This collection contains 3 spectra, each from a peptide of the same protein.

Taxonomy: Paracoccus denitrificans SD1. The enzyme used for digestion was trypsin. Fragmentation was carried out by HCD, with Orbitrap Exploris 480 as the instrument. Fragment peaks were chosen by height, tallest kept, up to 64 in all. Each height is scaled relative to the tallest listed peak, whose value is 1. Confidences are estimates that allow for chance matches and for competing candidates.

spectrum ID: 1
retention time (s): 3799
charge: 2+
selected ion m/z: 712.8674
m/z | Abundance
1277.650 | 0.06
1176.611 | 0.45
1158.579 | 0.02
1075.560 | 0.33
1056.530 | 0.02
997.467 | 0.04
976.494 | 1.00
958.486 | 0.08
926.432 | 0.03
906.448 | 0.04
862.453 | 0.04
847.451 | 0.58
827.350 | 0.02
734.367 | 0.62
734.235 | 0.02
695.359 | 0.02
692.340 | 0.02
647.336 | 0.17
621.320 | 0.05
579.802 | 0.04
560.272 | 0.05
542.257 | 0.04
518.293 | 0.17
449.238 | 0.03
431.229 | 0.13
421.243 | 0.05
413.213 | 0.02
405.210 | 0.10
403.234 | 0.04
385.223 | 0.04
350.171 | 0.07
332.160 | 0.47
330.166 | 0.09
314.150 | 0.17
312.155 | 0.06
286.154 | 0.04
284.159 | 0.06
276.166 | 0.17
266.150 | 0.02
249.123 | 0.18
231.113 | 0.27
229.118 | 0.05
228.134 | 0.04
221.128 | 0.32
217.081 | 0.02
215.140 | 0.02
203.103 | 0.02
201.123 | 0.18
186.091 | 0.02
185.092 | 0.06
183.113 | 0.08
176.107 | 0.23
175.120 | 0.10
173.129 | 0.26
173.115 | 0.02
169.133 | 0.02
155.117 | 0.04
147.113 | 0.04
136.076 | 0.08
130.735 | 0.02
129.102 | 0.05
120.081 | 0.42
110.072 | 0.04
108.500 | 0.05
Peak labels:
- y1, 175.120
- y2, 276.166
- y3, 405.210
- y4, 518.293
- y5, 647.336
- y6, 734.367
- y7, 847.451
- y8, 976.494
- y9, 1075.560
- y10, 1176.611
- y11, 1277.650
- b2, 249.123
- b3, 350.171
- b4, 449.238
- y8-H2O, 958.486
- y10-H2O(2+), 579.802
- b2-H2O, 231.113
- b3-H2O, 332.160
- b4-H2O, 431.229
- b5-H2O, 560.272
- a2, 221.128
- a4, 421.243
- int(TV-CO), 173.129
- int(TV-H2O), 183.113
- int(TT-H2O), 185.092
- int(TV), 201.123
- int(TT), 203.103
- int(SE), 217.081
- int(VE), 229.118
- int(TVE-H2O), 312.155
- int(TVE), 330.166
- imm(F), 120.081
Putative peptide: FTTVELSELETR
Match confidence: 0.99
Could also be: nothing close

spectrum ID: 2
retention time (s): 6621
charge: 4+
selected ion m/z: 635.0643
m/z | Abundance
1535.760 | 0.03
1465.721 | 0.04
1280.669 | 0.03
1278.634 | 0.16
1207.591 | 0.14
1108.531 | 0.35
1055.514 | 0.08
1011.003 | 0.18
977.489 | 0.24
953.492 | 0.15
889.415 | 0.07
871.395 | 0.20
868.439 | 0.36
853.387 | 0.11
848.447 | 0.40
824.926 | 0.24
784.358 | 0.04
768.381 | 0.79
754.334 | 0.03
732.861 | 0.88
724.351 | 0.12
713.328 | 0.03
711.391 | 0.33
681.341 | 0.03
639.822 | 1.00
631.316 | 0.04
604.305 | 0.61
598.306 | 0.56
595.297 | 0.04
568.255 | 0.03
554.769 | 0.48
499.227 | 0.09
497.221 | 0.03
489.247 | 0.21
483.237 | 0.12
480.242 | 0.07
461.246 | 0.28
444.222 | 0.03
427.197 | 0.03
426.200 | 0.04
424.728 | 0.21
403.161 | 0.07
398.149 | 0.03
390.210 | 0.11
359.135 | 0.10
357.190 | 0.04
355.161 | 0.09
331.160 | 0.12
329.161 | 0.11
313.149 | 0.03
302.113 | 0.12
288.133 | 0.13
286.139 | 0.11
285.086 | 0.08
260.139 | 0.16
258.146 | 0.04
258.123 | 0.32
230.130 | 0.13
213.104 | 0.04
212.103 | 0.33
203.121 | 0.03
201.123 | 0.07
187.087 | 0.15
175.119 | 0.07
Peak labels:
- y1, 175.119
- y3, 390.210
- y4, 461.246
- y5, 598.306
- y6, 711.391
- y7, 848.447
- y7(2+), 424.728
- y8, 977.489
- y8(2+), 489.247
- y9, 1108.531
- y9(2+), 554.769
- y10, 1207.591
- y10(2+), 604.305
- y11, 1278.634
- y11(2+), 639.822
- y12(2+), 732.861
- y13, 1535.760
- y13(2+), 768.381
- y14(2+), 824.926
- y15(2+), 868.439
- y17(2+), 953.492
- y18(2+), 1011.003
- b4, 331.160
- y4-NH3, 444.222
- y8-H2O(2+), 480.242
- y10-H2O(2+), 595.297
- y11-NH3(2+), 631.316
- y12-NH3(2+), 724.351
- b3-H2O, 212.103
- b4-H2O, 313.149
- b5-H2O, 499.227
- b8-H2O, 784.358
- b9-H2O, 871.395
- b11-H2O, 1055.514
- int(LS), 201.123
- int(AW-CO), 230.130
- int(AW), 258.123
- int(GLS), 258.146
- int(TW-CO), 260.139
- int(DGL), 286.139
- int(TW), 288.133
- int(WD), 302.113
- int(AWA), 329.161
- int(WAV), 357.190
- int(WDG), 359.135
- int(MEH), 398.149
- int(TWD), 403.161
- int(VMEH), 497.221
- b3-H2O isotope, 213.104
Putative peptide: GTATWDGLSIAWAVMEHLHATNR
Match confidence: 0.99
Could also be: nothing close

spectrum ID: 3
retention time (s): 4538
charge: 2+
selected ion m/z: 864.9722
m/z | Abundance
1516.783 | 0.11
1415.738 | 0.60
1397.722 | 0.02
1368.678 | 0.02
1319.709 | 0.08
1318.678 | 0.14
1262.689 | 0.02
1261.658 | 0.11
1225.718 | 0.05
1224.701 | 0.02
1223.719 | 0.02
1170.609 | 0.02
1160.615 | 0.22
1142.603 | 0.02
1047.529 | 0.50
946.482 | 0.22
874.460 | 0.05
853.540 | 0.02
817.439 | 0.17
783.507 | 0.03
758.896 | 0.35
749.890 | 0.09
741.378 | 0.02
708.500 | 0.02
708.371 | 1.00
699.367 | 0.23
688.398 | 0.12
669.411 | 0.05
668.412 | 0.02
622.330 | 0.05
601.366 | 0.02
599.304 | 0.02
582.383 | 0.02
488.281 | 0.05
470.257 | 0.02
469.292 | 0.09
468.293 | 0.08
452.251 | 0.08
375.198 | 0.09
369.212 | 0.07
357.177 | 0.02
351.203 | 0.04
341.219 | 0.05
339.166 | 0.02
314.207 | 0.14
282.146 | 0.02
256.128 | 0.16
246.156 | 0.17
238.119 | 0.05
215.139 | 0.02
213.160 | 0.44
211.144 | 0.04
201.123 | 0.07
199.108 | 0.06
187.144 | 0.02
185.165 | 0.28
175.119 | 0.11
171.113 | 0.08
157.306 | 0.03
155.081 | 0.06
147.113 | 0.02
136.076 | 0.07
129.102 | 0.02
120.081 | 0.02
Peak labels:
- y1, 175.119
- y2, 246.156
- y3, 375.198
- y4, 488.281
- y5, 601.366
- y6, 688.398
- y7, 817.439
- y8, 946.482
- y9, 1047.529
- y10, 1160.615
- y11, 1261.658
- y12, 1318.678
- y13, 1415.738
- y13(2+), 708.371
- y14, 1516.783
- y14(2+), 758.896
- b2, 213.160
- b3, 314.207
- y10-H2O, 1142.603
- y11-H2O(2+), 622.330
- y13-H2O, 1397.722
- y13-H2O(2+), 699.367
- y14-H2O(2+), 749.890
- a2, 185.165
- int(PG), 155.081
- int(TP-CO), 171.113
- int(TL-CO), 187.144
- int(TP), 199.108
- int(VT), 201.123
- int(TL), 215.139
- int(TPG-H2O), 238.119
- int(TPG), 256.128
- int(TPGT), 357.177
- int(PGTL), 369.212
- int(PGTLT), 470.257
- int(PGTLTE), 599.304
Putative peptide: LVTPGTLTEESLLEAR
Match confidence: 0.99
Could also be: nothing close

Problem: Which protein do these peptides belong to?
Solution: DNA mismatch repair protein MutS (mutS, A1B095).

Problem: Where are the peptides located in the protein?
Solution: LVTPGTLTEESLLEAR (113-128), FTTVELSELETR (508-519), GTATWDGLSIAWAVMEHLHATNR (710-732).

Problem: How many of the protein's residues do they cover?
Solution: covered=51; length=878 residues; coverage=6%